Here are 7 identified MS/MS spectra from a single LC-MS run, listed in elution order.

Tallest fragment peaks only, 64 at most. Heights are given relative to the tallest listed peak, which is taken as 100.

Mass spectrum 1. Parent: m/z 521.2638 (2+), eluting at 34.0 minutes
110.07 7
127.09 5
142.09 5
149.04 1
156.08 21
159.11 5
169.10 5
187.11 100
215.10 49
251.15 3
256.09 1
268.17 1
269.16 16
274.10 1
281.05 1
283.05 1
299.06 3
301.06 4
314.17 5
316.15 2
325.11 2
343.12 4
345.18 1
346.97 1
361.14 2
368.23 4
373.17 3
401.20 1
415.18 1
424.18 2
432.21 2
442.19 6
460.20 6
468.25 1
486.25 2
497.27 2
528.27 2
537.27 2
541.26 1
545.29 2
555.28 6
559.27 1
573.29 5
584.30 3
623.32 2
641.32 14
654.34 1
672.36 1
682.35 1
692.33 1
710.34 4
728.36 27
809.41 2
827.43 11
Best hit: DVVSGSEVLH - 99%
Modified residues: none
Monoisotopic mass: 1040.5138 Da
Bond coverage: 8 of 9
Source protein: StAR-related lipid transfer protein 7, mitochondrial (STARD7, Q9NQZ5)
Protein positions: 205-214
Annotation:
H immonium: 110.07
y1: 156.08
a2: 187.11
b2: 215.10
y2-H2O: 251.15
int. GSE-H2O: 256.09
y2: 269.16
int. GSE: 274.10
b3: 314.17
int. SEV: 316.15
int. SGSE: 361.14
y3: 368.23
int. GSEV: 373.17
b4: 401.20
y4: 497.27
y5: 584.30
y6-H2O: 623.32
y6: 641.32
y7-H2O: 710.34
y7: 728.36
y8-H2O: 809.41
y8: 827.43

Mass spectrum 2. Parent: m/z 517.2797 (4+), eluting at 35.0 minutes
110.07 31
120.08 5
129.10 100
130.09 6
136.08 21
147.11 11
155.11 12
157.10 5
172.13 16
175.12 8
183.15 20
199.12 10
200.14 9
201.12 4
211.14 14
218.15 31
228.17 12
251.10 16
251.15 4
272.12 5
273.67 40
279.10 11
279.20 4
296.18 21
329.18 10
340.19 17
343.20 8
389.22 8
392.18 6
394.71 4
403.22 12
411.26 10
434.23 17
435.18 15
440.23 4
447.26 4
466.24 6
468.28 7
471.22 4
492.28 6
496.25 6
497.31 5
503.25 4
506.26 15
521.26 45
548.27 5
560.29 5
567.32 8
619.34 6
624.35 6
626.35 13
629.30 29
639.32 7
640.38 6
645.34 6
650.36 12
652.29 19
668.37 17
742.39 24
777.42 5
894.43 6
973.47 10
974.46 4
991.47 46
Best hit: [+42.0106]-KVKDYISAKPLEMSSEAK - 90%
Modified residues: acetylation on the N-terminus
Monoisotopic mass: 2065.0765 Da
Bond coverage: 9 of 17
Source protein: StAR-related lipid transfer protein 7, mitochondrial (STARD7, Q9NQZ5)
Protein positions: 331-348
Annotation:
y1-H2O: 129.10
y1-NH3: 130.09
Y immonium: 136.08
y1: 147.11
y2-H2O: 200.14
y2-NH3: 201.12
y2: 218.15
y3-H2O: 329.18
int. PLE: 340.19
int. VKD: 343.20
int. DYI: 392.18
y4: 434.23
int. KPLE: 468.28
y5-H2O: 503.25
int. VKDY: 506.26
y5: 521.26
y10++: 560.29
y12++: 639.32
y6: 652.29
y8: 894.43
y9-H2O: 973.47
y9-NH3: 974.46
y9: 991.47

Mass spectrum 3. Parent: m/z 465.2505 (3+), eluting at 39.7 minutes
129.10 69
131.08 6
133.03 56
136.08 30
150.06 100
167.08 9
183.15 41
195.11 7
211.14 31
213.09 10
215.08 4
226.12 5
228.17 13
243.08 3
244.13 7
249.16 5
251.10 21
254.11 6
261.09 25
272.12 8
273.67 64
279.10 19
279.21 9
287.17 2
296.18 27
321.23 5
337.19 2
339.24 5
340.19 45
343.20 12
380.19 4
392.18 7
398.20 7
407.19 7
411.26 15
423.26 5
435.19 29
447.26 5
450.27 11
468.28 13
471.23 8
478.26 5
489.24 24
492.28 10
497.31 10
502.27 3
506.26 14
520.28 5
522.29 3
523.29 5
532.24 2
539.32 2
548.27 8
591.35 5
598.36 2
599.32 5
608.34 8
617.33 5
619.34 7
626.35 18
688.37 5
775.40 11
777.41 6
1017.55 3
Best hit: VKDYISAKPLEM - 99%
Modified residues: none
Monoisotopic mass: 1392.7323 Da
Bond coverage: 10 of 11
Source protein: StAR-related lipid transfer protein 7, mitochondrial (STARD7, Q9NQZ5)
Protein positions: 332-343
Annotation:
Y immonium: 136.08
y1: 150.06
b2-NH3: 211.14
b2: 228.17
y2-H2O: 261.09
y2: 279.10
int. SAK: 287.17
int. KPL: 339.24
int. PLE: 340.19
b3: 343.20
y3: 392.18
int. KDY: 407.19
int. KPLE: 468.28
y4-H2O: 471.23
a4: 478.26
y4: 489.24
b4: 506.26
int. KDYI: 520.28
a5: 591.35
y5-H2O: 599.32
y5: 617.33
b5: 619.34
y6: 688.37
y7: 775.40
b7: 777.41

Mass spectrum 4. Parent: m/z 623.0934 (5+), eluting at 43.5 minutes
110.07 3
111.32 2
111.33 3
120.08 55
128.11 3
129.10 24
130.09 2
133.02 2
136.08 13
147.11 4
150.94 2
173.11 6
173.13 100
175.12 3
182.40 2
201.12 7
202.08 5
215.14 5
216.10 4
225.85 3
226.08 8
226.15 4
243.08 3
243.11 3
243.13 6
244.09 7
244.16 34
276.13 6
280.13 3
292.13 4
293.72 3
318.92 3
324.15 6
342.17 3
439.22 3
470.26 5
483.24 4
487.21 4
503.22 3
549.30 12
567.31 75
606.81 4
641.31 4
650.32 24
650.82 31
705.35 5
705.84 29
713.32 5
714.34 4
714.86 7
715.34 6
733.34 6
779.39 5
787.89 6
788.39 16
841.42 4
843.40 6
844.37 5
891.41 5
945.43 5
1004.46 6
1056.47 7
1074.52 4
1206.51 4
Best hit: [+43.0058]-NEMKRLEEMSNMFQSSGVQHHPPEPK at M+1 - 85%
Modified residues: carbamylation on the N-terminus
Monoisotopic mass: 3109.4168 Da
Bond coverage: 9 of 25
Source protein: StAR-related lipid transfer protein 7, mitochondrial (STARD7, Q9NQZ5)
Protein positions: 100-125
Annotation:
H immonium: 110.07
F immonium: 120.08
y1-H2O: 129.10
y1-NH3: 130.09
y1: 147.11
int. SN: 202.08
int. LE-CO: 215.14
int. QS: 216.10
y2-H2O: 226.15
int. LE: 243.13
y2: 244.16
int. FQ: 276.13
int. PPE: 324.15
y4: 470.26
int. LEEM: 503.22
y5-H2O: 549.30
y5: 567.31
y11++: 606.81
y12-H2O++: 641.31
y12++: 650.32
y12++ isotope: 650.82
y13-H2O++: 705.35
y13-NH3++: 705.84
y13++: 714.34
y14-NH3++: 779.39
y14++: 787.89
y14++ isotope: 788.39
y7: 841.42
y17-NH3++: 945.43
b8-NH3: 1056.47

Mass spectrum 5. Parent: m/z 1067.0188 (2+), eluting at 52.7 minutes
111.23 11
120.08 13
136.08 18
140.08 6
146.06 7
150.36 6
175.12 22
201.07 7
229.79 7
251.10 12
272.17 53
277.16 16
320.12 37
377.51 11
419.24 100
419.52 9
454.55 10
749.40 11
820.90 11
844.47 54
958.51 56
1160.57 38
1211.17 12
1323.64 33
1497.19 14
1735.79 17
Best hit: GFDYLLTYSDNPQTVFPR - 90%
Modified residues: none
Monoisotopic mass: 2132.0215 Da
Bond coverage: 8 of 17
Source protein: StAR-related lipid transfer protein 7, mitochondrial (STARD7, Q9NQZ5)
Protein positions: 283-300
Annotation:
F immonium: 120.08
Y immonium: 136.08
y1: 175.12
int. YS: 251.10
y2: 272.17
int. YL: 277.16
b3: 320.12
y3: 419.24
y7: 844.47
y8: 958.51
y10: 1160.57
y11: 1323.64

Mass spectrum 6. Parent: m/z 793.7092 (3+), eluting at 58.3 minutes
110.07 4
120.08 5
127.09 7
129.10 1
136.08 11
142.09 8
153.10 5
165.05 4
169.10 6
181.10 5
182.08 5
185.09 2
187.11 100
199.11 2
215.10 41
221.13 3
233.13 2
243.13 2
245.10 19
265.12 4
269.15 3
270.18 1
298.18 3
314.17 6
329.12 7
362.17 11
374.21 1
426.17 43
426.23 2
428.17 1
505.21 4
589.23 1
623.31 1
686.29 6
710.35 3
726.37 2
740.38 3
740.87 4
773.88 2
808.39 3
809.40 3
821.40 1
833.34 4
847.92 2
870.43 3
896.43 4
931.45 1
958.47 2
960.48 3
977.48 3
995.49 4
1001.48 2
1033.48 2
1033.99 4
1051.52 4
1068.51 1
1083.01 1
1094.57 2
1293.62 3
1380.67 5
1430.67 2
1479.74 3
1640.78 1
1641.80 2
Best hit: DVVSGSEVLHWVTHFPYPM[+15.9949]Y - 90%
Modified residues: oxidation on M19
Monoisotopic mass: 2378.1042 Da
Bond coverage: 8 of 19
Source protein: StAR-related lipid transfer protein 7, mitochondrial (STARD7, Q9NQZ5)
Protein positions: 205-224
Annotation:
H immonium: 110.07
F immonium: 120.08
Y immonium: 136.08
y1: 182.08
a2: 187.11
b2: 215.10
int. PM[+15.9949]: 245.10
y2-CH4SO: 265.12
b3: 314.17
y2: 329.12
y3-CH4SO: 362.17
y3: 426.17
int. PYPM[+15.9949]: 505.21
y4: 589.23
y5: 686.29
b14++: 773.88
b17++: 977.48
y17-CH4SO++: 1001.48
y17++: 1033.48
y18++: 1083.01

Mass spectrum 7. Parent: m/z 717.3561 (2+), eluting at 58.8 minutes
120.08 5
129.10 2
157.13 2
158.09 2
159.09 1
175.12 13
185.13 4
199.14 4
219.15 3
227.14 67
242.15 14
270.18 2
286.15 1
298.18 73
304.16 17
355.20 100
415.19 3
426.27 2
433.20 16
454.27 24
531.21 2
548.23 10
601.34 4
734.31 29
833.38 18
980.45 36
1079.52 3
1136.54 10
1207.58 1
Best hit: [+42.0106]-ALAGVFVWDEER - 99%
Modified residues: acetylation on the N-terminus
Monoisotopic mass: 1432.6987 Da
Bond coverage: 10 of 11
Source protein: StAR-related lipid transfer protein 7, mitochondrial (STARD7, Q9NQZ5)
Protein positions: 78-89
Annotation:
F immonium: 120.08
int. LA-CO: 157.13
y1-NH3: 158.09
W immonium: 159.09
y1: 175.12
int. LA: 185.13
a2: 199.14
b2: 227.14
int. LAG: 242.15
a3: 270.18
y2-H2O: 286.15
b3: 298.18
y2: 304.16
b4: 355.20
y3-H2O: 415.19
a5: 426.27
y3: 433.20
b5: 454.27
y4-NH3: 531.21
y4: 548.23
b6: 601.34
y5: 734.31
y6: 833.38
y7: 980.45
y8: 1079.52
y9: 1136.54
y10: 1207.58

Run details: Sample organism: Homo sapiens. Fragmented using HCD.